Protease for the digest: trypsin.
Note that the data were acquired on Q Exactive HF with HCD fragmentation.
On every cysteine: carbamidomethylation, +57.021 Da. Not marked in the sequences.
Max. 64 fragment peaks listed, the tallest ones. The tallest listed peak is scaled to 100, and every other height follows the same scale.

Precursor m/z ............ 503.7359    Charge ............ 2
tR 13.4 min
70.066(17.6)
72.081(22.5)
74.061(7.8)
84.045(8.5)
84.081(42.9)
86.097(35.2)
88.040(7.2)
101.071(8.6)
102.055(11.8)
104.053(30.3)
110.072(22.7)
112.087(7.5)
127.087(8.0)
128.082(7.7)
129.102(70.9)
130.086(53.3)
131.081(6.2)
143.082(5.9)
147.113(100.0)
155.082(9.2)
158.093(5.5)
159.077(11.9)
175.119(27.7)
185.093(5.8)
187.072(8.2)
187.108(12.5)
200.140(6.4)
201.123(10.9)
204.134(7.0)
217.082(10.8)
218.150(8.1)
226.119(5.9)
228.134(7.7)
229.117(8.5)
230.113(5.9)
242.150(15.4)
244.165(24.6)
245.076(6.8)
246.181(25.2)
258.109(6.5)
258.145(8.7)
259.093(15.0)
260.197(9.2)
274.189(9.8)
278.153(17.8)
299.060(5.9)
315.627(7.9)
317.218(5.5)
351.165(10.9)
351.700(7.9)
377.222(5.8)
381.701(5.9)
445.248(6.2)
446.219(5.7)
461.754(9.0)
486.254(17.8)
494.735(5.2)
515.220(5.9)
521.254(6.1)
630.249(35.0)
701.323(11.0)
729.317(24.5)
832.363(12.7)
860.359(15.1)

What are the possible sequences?
1. DENRDVMK - 0.98

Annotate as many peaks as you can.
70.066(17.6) [?]
72.081(22.5) [immonium V]
74.061(7.8) [?]
84.045(8.5) [immonium E-H2O]
84.081(42.9) [immonium K-NH3]
86.097(35.2) [?]
88.040(7.2) [a1]
101.071(8.6) [?]
102.055(11.8) [immonium E]
104.053(30.3) [immonium M]
110.072(22.7) [?]
112.087(7.5) [immonium R-NH3]
127.087(8.0) [?]
128.082(7.7) [?]
129.102(70.9) [y1-H2O]
130.086(53.3) [y1-NH3]
131.081(6.2) [?]
143.082(5.9) [?]
147.113(100.0) [y1]
155.082(9.2) [?]
158.093(5.5) [?]
159.077(11.9) [?]
175.119(27.7) [?]
185.093(5.8) [?]
187.072(8.2) [?]
187.108(12.5) [?]
200.140(6.4) [?]
201.123(10.9) [?]
204.134(7.0) [?]
217.082(10.8) [a2]
218.150(8.1) [?]
226.119(5.9) [?]
228.134(7.7) [?]
229.117(8.5) [?]
230.113(5.9) [?]
242.150(15.4) [?]
244.165(24.6) [?]
245.076(6.8) [b2]
246.181(25.2) [?]
258.109(6.5) [?]
258.145(8.7) [?]
259.093(15.0) [?]
260.197(9.2) [?]
274.189(9.8) [?]
278.153(17.8) [y2]
299.060(5.9) [?]
315.627(7.9) [b5++]
317.218(5.5) [?]
351.165(10.9) [?]
351.700(7.9) [?]
377.222(5.8) [y3]
381.701(5.9) [y6++]
445.248(6.2) [?]
446.219(5.7) [y7++]
461.754(9.0) [?]
486.254(17.8) [?]
494.735(5.2) [precursor-H2O++]
515.220(5.9) [b4]
521.254(6.1) [?]
630.249(35.0) [b5]
701.323(11.0) [a6]
729.317(24.5) [b6]
832.363(12.7) [a7]
860.359(15.1) [b7]

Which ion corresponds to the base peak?
Assignment for m/z 147.113: y1, i.e. the last residue (K), charge 1+.